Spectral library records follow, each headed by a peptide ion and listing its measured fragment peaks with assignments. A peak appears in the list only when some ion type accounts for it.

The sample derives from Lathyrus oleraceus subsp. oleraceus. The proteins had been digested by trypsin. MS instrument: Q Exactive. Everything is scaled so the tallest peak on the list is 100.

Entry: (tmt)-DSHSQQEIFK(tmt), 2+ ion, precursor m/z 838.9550
110.072 (10)(imm. H) 230.170 (100)(tag ion) 312.131 (3)(int(SHS)) 345.197 (37)(b1) 376.276 (44)(y1) 383.688 (4)(b5-H2O++) 404.233 (16)(a2) 414.219 (4)(b2-H2O) 432.230 (31)(b2) 473.197 (4)(int(SQQE))
521.244 (8)(b7++) 523.344 (40)(y2) 541.294 (34)(a3) 569.288 (35)(b3) 628.324 (7)(a4) 636.427 (35)(y3) 638.312 (6)(b4-H2O) 656.320 (17)(b4) 756.384 (13)(a5) 765.472 (11)(y4)
766.368 (11)(b5-H2O) 784.379 (13)(b5) 884.444 (5)(a6) 893.538 (7)(y5) 912.436 (14)(b6) 1004.566 (9)(y6-NH3) 1013.487 (7)(a7) 1021.593 (8)(y6) 1041.482 (25)(b7) 1108.623 (15)(y7)
1676.900 (71)(parent)
Confidence: confident, 99%

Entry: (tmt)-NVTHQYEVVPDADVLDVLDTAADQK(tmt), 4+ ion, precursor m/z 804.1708
110.072 (2)(imm. H) 187.108 (4)(int(DV-CO)) 199.071 (2)(int(DT-H2O)) 213.087 (6)(int(PD)) 215.103 (3)(int(DV)) 217.082 (2)(int(DT)) 229.118 (3)(int(EV)) 230.170 (12)(tag ion) 284.124 (5)(int(PDA)) 328.187 (4)(int(EVV))
341.198 (2)(b4++) 344.213 (2)(b1) 376.276 (13)(y1) 392.182 (2)(int(YEV)) 399.151 (28)(int(PDAD)) 443.282 (3)(b2) 487.307 (5)(y2-NH3) 498.221 (7)(int(PDADV)) 504.334 (19)(y2) 542.768 (2)(b7-NH3++)
544.329 (6)(b3) 619.361 (14)(y3) 653.393 (2)(a4) 663.382 (2)(b4-H2O) 681.388 (11)(b4) 690.398 (17)(y4) 761.435 (7)(y5) 809.448 (34)(b5) 862.484 (6)(y6) 944.516 (3)(a6)
972.519 (22)(b6) 977.511 (8)(y7) 1073.562 (8)(y8-NH3) 1090.599 (2)(y8) 1101.557 (100)(b7) 1172.626 (11)(y9-NH3) 1183.600 (3)(b8-NH3) 1200.621 (82)(b8) 1271.693 (7)(a9) 1299.693 (56)(b9)
1511.769 (3)(b11) 1697.830 (23)(b13)
Confidence: confident, 99%

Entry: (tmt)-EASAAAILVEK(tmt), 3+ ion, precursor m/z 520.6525
185.165 (7)(int(LV-CO)) 199.180 (2)(int(IL-CO)) 213.159 (2)(int(LV)) 227.175 (1)(int(IL)) 230.170 (17)(tag ion) 331.217 (2)(a1) 359.212 (8)(b1) 376.275 (31)(y1) 402.255 (2)(a2) 430.250 (6)(b2)
487.307 (7)(y2-H2O) 489.287 (2)(a3) 499.271 (3)(b3-H2O) 505.318 (51)(y2) 517.282 (18)(b3) 560.324 (7)(a4) 570.308 (5)(b4-H2O) 588.319 (49)(b4) 604.386 (38)(y3) 631.361 (8)(a5)
659.356 (100)(b5) 702.398 (8)(a6) 717.470 (14)(y4) 730.393 (99)(b6) 815.481 (2)(a7) 843.477 (17)(b7)
Confidence: confident, 99%

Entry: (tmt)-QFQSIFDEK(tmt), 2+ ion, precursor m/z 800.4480
120.081 (7)(imm. F) 230.170 (100)(tag ion) 330.233 (15)(a1) 358.228 (27)(b1) 376.275 (31)(y1) 477.301 (7)(a2) 505.318 (16)(y2) 605.363 (4)(a3) 620.345 (5)(y3) 633.355 (13)(b3)
692.394 (4)(a4) 702.372 (4)(b4-H2O) 720.387 (13)(b4) 767.411 (9)(y4) 833.470 (6)(b5) 967.530 (3)(y6) 1095.574 (5)(b7) 1242.654 (3)(y8)
Confidence: confident, 99%

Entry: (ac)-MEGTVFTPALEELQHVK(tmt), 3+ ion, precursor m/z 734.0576
110.072 (15)(imm. H) 120.081 (39)(imm. F) 141.066 (7)(int(GT-H2O)) 141.102 (15)(int(PA-CO)) 146.063 (25)(a1) 159.076 (10)(int(GT)) 169.061 (25)(int(EG-H2O)) 169.097 (43)(int(PA)) 171.113 (7)(int(TP-CO)) 174.058 (50)(b1)
187.071 (8)(int(EG)) 199.108 (9)(int(TP)) 230.170 (43)(tag ion) 243.134 (9)(int(LE)) 249.123 (10)(int(FT)) 259.092 (9)(int(EE)) 270.145 (9)(int(TPA)) 282.182 (20)(int(PAL)) 303.101 (33)(b2) 306.705 (7)(y3++)
354.166 (6)(int(LEE-H2O)) 360.123 (20)(b3) 372.176 (14)(int(LEE)) 376.275 (100)(y1) 383.229 (9)(int(TPAL)) 411.224 (17)(int(PALE)) 443.159 (47)(b4-H2O) 461.171 (7)(b4) 475.344 (73)(y2) 540.266 (10)(int(PALEE))
542.229 (9)(b5-H2O) 556.319 (6)(y7++) 612.403 (72)(y3) 722.450 (7)(y4-H2O) 723.438 (16)(y4-NH3) 740.461 (21)(y4) 853.546 (12)(y5) 982.590 (18)(y6) 1111.634 (13)(y7) 1392.804 (20)(y10)
Confidence: confident, 99%